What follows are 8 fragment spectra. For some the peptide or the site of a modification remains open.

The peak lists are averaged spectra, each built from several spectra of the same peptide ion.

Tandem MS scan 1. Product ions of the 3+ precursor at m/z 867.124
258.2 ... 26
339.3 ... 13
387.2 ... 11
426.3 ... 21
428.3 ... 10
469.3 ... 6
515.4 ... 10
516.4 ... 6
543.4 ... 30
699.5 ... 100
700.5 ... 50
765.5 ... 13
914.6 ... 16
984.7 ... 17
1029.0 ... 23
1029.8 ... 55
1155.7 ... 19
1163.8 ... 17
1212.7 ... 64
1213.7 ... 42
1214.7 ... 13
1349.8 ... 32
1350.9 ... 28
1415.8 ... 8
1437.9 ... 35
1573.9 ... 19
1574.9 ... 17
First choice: SAVDLGIADAIHSHGGNATLPQIVSR
Conf.: 90%
Annotated peaks: y6+ (699.5); y9+ (984.7); y11+ (1155.7); y12+ (1212.7); y13+ (1349.8); y15+ (1573.9); y20++ (1029.0); b3+ (258.2); b6+ (543.4); b12+ (1163.8); b5-NH3+ (469.3); a6+ (515.4); y6+ M+1 (700.5); y12+ M+1 (1213.7); y13+ M+1 (1350.9); y15+ M+1 (1574.9)

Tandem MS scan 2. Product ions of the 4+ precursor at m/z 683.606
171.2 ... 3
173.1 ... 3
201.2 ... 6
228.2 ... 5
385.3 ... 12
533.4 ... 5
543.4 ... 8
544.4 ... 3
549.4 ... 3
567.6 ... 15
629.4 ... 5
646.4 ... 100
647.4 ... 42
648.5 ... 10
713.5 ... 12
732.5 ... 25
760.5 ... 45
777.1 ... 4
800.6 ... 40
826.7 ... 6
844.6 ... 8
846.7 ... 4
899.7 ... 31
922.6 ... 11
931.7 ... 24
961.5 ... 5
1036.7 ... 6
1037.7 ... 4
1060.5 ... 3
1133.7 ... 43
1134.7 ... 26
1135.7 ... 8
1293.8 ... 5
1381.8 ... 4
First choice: RVEFNIISGTSM[Oxidation]SC[Carbamidomethyl]PHVSGLAALLR
Conf.: 90%
Annotated peaks: y3++ (201.2); y5+ (543.4); y7+ (713.5); y8+ (800.6); y9+ (899.7); y10+ (1036.7); y11+ (1133.7); y11++ (567.6); y12+ (1293.8); b3+ (385.3); b5+ (646.4); b5-NH3+ (629.4); a2+ (228.2); a7+ (844.6); a8+ (931.7); y5+ M+1 (544.4); y10+ M+1 (1037.7); y11+ M+1 (1134.7)

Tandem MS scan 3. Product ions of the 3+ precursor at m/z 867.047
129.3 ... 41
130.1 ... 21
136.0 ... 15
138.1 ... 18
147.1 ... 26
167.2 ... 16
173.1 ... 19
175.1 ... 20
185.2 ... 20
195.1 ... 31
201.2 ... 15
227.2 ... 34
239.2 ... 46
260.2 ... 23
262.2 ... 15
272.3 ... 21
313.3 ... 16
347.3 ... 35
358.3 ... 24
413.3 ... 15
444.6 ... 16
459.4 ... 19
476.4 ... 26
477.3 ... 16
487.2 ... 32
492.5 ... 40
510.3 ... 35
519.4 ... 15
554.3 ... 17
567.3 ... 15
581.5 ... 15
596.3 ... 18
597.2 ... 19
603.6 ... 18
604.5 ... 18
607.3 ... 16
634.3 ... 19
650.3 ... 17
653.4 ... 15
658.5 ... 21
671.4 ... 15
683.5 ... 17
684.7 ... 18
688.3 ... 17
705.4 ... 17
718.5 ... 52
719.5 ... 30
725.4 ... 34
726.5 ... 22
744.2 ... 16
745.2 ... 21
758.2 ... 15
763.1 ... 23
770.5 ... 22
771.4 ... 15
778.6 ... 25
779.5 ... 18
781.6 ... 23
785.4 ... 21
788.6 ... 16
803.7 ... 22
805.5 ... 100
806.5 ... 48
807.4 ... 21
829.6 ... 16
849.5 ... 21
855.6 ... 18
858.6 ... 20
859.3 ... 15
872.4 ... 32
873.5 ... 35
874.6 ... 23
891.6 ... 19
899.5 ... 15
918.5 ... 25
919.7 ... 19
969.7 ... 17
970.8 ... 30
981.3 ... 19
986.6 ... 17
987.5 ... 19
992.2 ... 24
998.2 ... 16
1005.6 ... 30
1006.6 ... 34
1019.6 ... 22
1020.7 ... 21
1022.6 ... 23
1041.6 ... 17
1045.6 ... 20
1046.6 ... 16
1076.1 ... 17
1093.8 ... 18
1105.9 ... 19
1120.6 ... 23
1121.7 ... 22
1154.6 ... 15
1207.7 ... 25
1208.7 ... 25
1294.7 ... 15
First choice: THPEMEFFNGDSSDSLSNQESLK
Conf.: 99%
Annotated peaks: y1+ (147.1); y2+ (260.2); y3+ (347.3); y4+ (476.4); y5+ (604.5); y6+ (718.5); y7+ (805.5); y8+ (918.5); y9+ (1005.6); y10+ (1120.6); y11+ (1207.7); y12+ (1294.7); y13++ (705.4); b2+ (239.2); b5+ (596.3); b6+ (725.4); b7+ (872.4); b8+ (1019.6); b8++ (510.3); b9++ (567.3); b11++ (653.4); y1-H2O+ (129.3); y6+ M+1 (719.5); y7+ M+1 (806.5)

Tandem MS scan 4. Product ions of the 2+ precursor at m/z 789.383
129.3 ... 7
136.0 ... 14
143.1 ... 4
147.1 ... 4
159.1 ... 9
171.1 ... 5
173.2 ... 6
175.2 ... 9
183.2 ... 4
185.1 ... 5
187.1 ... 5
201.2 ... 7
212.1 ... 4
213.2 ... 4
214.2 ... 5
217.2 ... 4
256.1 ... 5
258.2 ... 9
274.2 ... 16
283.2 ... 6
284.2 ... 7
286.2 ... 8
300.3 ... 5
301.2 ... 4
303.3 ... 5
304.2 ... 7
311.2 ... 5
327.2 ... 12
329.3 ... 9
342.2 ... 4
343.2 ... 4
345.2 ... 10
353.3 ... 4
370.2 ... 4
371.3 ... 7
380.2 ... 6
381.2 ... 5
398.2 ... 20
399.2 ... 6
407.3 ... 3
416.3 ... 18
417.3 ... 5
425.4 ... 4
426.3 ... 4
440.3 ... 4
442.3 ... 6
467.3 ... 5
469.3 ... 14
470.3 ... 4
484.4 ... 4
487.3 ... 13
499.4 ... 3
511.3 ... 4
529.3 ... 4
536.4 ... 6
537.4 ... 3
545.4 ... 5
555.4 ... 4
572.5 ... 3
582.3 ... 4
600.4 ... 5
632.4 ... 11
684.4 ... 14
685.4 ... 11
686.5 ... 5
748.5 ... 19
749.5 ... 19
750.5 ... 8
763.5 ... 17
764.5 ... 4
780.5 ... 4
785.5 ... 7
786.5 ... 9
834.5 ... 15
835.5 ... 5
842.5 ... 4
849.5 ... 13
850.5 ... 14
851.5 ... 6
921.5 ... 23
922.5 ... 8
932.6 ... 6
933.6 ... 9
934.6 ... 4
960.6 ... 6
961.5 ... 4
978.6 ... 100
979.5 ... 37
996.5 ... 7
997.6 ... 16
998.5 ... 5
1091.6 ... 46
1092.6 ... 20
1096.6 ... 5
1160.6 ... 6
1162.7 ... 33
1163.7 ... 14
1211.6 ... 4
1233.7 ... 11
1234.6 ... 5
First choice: SADAAALGSAMSEIQR
Conf.: 99%
Annotated peaks: y1+ (175.2); y2+ (303.3); y4+ (545.4); y5+ (632.4); y6+ (763.5); y7+ (834.5); y8+ (921.5); y9+ (978.6); y10+ (1091.6); y11+ (1162.7); y12+ (1233.7); b2+ (159.1); b3+ (274.2); b4+ (345.2); b6+ (487.3); b7+ (600.4); y2-NH3+ (286.2); y9-H2O+ (960.6); b3-H2O+ (256.1); b4-H2O+ (327.2); b5-H2O+ (398.2); b6-H2O+ (469.3); b7-H2O+ (582.3); a7+ (572.5); b5+ or y3+ (416.3); b5-H2O+ M+1 (399.2); y6+ M+1 (764.5); y7+ M+1 (835.5); y8+ M+1 (922.5); y9+ M+1 (979.5); y10+ M+1 (1092.6); y11+ M+1 (1163.7); y12+ M+1 (1234.6)

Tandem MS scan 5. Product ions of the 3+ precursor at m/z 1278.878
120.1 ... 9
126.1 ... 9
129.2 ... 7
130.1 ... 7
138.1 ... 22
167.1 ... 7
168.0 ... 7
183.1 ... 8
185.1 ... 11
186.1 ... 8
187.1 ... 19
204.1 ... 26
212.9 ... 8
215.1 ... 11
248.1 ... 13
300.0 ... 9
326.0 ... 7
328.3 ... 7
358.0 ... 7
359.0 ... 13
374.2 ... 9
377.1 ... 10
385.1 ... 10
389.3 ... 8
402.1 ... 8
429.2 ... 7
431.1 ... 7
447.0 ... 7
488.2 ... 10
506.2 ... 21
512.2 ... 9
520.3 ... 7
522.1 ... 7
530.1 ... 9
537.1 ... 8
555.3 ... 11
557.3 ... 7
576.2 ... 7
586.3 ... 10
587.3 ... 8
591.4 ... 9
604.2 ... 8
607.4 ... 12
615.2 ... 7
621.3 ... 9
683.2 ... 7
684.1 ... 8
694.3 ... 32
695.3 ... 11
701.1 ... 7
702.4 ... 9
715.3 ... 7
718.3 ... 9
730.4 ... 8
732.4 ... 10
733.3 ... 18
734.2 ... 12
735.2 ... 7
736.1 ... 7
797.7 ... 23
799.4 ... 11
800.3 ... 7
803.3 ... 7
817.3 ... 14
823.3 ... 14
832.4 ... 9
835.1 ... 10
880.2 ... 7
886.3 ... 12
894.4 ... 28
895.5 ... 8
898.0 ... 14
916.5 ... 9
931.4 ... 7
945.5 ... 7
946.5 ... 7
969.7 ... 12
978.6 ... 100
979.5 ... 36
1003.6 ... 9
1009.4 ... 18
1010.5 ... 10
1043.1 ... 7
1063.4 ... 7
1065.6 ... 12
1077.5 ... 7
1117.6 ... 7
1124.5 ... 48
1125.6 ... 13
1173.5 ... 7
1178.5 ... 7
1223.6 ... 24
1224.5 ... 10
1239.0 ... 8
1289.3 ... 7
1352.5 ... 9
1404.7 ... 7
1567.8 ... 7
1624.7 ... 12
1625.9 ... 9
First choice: TISTSEDTVQ[Deamidated]DNLTEDEPSFGSQEVDDAESTEETK
Conf.: 90%
Alternatives: TISTSEDTVQDN[Deamidated]LTEDEPSFGSQEVDDAESTEETK (10%)
Localization is not certain.
Annotated peaks (top candidate): y2+ (248.1); y3+ (377.1); y4+ (506.2); y5+ (607.4); y6+ (694.3); y7+ (823.3); y8+ (894.4); y9+ (1009.4); y10+ (1124.5); y11+ (1223.6); y12+ (1352.5); y14+ (1567.8); y15+ (1624.7); y16++ (886.3); y18++ (978.6); y19++ (1043.1); b2+ (215.1); b10+ (1063.4); b11+ (1178.5); b4-H2O+ (385.1); b8-H2O+ (817.3); b9-H2O+ (916.5); b17-H2O++ (931.4); b26-H2O++ (1404.7); a2+ (187.1); imm F (120.1); y6+ M+1 (695.3); y8+ M+1 (895.5); y9+ M+1 (1010.5); y10+ M+1 (1125.6); y11+ M+1 (1224.5); y15+ M+1 (1625.9)

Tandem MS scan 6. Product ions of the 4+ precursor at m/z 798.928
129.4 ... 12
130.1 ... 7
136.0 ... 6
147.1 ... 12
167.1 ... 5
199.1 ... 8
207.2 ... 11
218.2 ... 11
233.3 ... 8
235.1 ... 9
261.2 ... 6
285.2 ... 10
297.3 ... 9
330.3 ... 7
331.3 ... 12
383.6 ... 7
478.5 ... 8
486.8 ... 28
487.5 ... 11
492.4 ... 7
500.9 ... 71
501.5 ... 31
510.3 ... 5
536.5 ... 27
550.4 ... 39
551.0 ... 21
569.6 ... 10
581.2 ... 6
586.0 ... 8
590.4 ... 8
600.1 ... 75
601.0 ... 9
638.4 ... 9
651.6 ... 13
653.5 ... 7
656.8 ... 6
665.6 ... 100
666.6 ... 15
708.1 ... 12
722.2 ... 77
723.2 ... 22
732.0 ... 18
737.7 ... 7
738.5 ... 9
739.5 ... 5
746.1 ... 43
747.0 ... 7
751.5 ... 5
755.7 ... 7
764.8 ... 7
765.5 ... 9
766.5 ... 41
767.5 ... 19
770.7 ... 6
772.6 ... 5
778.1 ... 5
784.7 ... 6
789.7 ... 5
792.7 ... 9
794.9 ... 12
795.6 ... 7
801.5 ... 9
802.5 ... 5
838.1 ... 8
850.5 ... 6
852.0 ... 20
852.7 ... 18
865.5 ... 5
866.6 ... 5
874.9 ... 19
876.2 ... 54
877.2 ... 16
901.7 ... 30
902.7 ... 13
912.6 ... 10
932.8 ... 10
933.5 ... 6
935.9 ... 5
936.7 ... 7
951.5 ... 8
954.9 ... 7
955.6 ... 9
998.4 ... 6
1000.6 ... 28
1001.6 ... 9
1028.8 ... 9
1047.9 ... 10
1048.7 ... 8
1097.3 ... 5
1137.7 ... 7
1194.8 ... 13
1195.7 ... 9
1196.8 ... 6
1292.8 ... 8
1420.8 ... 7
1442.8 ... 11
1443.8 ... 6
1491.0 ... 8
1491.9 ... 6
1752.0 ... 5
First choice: RQPQQQPHVVMIPYPAQGHVTPMLQLAK
Conf.: 99%
Annotated peaks: y1+ (147.1); y2+ (218.2); y3+ (331.3); y8+ (901.7); y10+ (1137.7); y10++ (569.6); y11+ (1194.8); y14+ (1491.0); y14++ (746.1); y16++ (876.2); y17++ (932.8); y18++ (998.4); y19++ (1047.9); b2+ (285.2); b4+ (510.3); b5+ (638.4); b6+ (766.5); b9++ (550.4); b10++ (600.1); b11++ (665.6); b12+ (1442.8); b12++ (722.2); b13++ (770.7); b14++ (852.0); b18++ (1028.8); b23+++ (874.9); y1-NH3+ (130.1); b4-H2O+ (492.4); a6+ (738.5); b8++ or y9++ (500.9); y20+++ or b19+++ (732.0); b8+ or y9+ (1000.6); prec-H2O++++ (794.9); imm Y (136.0); b6+ M+1 (767.5); y8+ M+1 (902.7); y11+ M+1 (1195.7); b12+ M+1 (1443.8); y14+ M+1 (1491.9)

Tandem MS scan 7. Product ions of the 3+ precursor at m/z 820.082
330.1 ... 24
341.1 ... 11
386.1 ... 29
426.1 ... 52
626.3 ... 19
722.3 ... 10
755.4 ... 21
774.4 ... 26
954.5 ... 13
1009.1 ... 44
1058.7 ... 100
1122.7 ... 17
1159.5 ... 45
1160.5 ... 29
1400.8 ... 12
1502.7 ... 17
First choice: [Acetyl]-TAQTAEELATQIEQQKLEEQK
Conf.: 60%
Alternatives: another sequence or form (40%)
Annotated peaks: y6+ (774.4); y9+ (1159.5); y11+ (1400.8); y18++ (1058.7); y19++ (1122.7); y3-H2O+ (386.1); b4-H2O+ (426.1); b6-H2O+ (626.3); b7-H2O+ (755.4); b17-H2O++ (954.5); y9+ M+1 (1160.5)

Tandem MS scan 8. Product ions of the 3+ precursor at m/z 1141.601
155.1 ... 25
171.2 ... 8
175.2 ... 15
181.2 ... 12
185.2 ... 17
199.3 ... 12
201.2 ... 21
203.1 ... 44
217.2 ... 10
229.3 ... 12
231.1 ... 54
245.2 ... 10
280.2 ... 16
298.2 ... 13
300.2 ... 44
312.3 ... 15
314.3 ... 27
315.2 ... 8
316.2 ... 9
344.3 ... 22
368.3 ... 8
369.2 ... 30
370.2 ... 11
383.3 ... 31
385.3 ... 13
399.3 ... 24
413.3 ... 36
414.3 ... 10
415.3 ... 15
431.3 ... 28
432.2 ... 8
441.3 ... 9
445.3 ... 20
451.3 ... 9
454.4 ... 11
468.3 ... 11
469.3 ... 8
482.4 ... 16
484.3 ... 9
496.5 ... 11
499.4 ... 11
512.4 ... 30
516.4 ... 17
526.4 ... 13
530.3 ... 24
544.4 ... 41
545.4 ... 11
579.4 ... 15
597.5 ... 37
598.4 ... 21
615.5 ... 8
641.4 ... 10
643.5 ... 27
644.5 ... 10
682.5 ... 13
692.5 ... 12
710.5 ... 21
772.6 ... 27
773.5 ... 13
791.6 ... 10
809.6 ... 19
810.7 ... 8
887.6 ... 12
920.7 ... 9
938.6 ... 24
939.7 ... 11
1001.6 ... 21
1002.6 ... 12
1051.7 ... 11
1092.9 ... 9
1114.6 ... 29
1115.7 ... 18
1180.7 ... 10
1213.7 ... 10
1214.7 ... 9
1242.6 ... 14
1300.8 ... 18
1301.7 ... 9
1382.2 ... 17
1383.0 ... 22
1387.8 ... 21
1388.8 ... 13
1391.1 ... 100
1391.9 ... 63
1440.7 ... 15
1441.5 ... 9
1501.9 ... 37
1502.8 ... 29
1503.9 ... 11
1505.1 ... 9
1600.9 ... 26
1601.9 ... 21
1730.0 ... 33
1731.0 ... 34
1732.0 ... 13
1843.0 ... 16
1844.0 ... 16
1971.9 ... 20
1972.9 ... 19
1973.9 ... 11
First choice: VMIAEVPTVAIDLVEIEVNSSVLNDEFIAHR
Conf.: 99%
Annotated peaks: y1+ (175.2); y2+ (312.3); y3+ (383.3); y4+ (496.5); y6+ (772.6); y7+ (887.6); y8+ (1001.6); y9+ (1114.6); y10+ (1213.7); y11+ (1300.8); y12+ (1387.8); y13+ (1501.9); y14+ (1600.9); y15+ (1730.0); y16+ (1843.0); y19++ (1092.9); y22++ (1242.6); y26++ (1440.7); y27++ (1505.1); b2+ (231.1); b3+ (344.3); b4+ (415.3); b5+ (544.4); b5-H2O+ (526.4); a2+ (203.1); a3+ (316.2); a5+ (516.4); y5+ or b6+ (643.5); y25++ or b26++ (1391.1); b5+ M+1 (545.4); y6+ M+1 (773.5); y8+ M+1 (1002.6); y9+ M+1 (1115.7); y10+ M+1 (1214.7); y11+ M+1 (1301.7); y12+ M+1 (1388.8); y13+ M+1 (1502.8); y14+ M+1 (1601.9); y15+ M+1 (1731.0); y16+ M+1 (1844.0)

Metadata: This sample is of Zea mays origin. How were the ions fragmented? By HCD. MS2 resolution: low (0.5 m/z tolerance).